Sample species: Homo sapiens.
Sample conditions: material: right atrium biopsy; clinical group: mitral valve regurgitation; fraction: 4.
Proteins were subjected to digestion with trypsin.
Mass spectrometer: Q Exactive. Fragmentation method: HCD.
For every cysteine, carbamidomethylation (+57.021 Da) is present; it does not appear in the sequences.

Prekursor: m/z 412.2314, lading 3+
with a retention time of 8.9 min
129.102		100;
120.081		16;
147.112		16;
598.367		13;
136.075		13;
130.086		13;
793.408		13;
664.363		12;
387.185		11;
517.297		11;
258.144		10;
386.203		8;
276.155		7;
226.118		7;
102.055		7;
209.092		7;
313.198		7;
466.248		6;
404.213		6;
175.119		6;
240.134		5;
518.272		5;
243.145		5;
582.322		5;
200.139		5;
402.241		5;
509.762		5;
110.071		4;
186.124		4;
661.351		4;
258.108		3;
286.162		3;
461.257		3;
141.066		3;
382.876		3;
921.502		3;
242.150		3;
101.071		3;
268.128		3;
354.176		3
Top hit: AKNKEFLQEK
Match probability: 99%
Mass error: +0.5 ppm | Explained intensity: 75% | Bond coverage: 9 of 9 | Protein match: Serine/threonine-protein kinase OSR1 (OXSR1, O95747) | Position in protein: 294-303 | Observed mass: 1233.672 Da | Order taken from the database: none
Peak annotations:
imm(Q)	101.071
imm(E)	102.055
imm(F)	120.081
y1-H2O	129.102
y1-NH3	130.086
y1	147.112
b2	200.139
internal LQ	242.150
internal KN	243.145
internal QE	258.108
y2-H2O	258.144
y2	276.155
b5++	286.162
y3-H2O	386.203
y3-NH3	387.185
y3	404.213
y7++	461.257
y8-NH3++	509.762
y4	517.297
y8++	518.272
y9++	582.322
y5	664.363
y6	793.408
y7	921.502